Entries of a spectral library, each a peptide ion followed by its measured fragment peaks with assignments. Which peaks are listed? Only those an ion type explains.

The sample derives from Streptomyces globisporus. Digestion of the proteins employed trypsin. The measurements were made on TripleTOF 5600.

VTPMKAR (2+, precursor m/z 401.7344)
72.080 : 6 immonium V
175.118 : 5 y(1)
201.125 : 22 b(2)
246.158 : 4 y(2)
301.677 : 48 y(5)^2+
374.250 : 15 y(3)
505.283 : 17 y(4)
602.345 : 100 y(5)
703.393 : 9 y(6)
Estimated probability: 0.99